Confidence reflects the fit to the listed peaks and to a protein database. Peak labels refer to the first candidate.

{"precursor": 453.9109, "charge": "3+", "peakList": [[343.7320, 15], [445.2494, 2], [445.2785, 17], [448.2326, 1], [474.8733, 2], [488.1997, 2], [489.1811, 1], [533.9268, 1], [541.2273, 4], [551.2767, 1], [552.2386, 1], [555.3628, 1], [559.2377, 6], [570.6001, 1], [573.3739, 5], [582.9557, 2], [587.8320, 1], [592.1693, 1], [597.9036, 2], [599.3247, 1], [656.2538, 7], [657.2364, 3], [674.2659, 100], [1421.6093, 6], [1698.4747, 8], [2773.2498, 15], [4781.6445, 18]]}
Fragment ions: 343.7320 is y6(2+) | 445.2785 is y4 | 448.2326 is p-17(3+) | 488.1997 is int(DKED) | 541.2273 is b5-18 | 559.2377 is b5 | 573.3739 is y5 | 656.2538 is b6-18 | 657.2364 is b6-17 | 674.2659 is b6
Assignment: DADKEDIKGQIK (90%)
Mods: none
Elemental formula: C57H98N16O22
Monoisotopic mass: 1358.7042 Da
Explained intensity: 71%
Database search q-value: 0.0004
Source protein: Trigger factor (tig, Q180E9)
Position in protein: 402-413
Species: Clostridioides difficile

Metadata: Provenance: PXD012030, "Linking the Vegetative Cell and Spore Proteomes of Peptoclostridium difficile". Taxonomy: Clostridioides difficile 630. The sample: strain: 630; method: 15N metabolic labelling; ZIC-HILIC fractionation; nanoLC FT-ICR MS/MS. Digest: trypsin.